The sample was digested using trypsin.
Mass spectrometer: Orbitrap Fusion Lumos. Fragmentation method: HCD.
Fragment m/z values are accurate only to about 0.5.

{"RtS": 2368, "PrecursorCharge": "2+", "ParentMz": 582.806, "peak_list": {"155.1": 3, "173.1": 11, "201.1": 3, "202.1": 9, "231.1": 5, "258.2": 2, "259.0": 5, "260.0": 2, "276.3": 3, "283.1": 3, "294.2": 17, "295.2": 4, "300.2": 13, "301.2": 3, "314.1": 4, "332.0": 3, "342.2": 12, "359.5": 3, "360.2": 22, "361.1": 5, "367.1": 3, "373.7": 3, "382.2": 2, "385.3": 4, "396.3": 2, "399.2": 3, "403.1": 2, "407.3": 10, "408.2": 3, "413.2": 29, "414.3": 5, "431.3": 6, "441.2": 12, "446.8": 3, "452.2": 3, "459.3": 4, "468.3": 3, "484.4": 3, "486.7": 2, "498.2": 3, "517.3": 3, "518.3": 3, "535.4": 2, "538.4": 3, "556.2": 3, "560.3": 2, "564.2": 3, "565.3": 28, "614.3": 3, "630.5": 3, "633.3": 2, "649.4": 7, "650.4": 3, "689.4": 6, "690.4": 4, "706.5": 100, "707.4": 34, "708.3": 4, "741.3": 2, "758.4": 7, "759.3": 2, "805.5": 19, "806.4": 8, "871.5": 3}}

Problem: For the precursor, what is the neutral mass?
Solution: The neutral mass is 1163.597 Da, from (m/z − 1.00728) × 2.

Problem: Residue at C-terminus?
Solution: It is lysine (K).

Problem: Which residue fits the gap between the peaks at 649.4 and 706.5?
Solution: Observed difference: 57.1. Matching residue: glycine (G). Residue mass: 57.0.

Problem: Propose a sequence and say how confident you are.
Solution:
* (pyro)-QFTVGNQIFK - 0.99

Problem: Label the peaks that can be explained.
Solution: y6 at 706.5 | y6 M+1 at 707.4 | b3 at 360.2 | y7 at 805.5 | y2 at 294.2 | b4-18 at 441.2 | b3-18 at 342.2 | y3 at 407.3 | y7 M+1 at 806.4 | y5 at 649.4 | b7 at 758.4 | y6-17 at 689.4 | a4 at 431.3 | b2 at 259.0 | b3 M+1 at 361.1 | a2 at 231.1 | b4 at 459.3 | y5 M+1 at 650.4 | y4-18 at 517.3 | b5-18 at 498.2 | b8 at 871.5 | y3 M+1 at 408.2 | y4 at 535.4 | b7 M+1 at 759.3 | b7-17 at 741.3

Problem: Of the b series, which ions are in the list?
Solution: b2, b3, b4, b7 and b8.

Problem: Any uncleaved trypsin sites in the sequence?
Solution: Zero.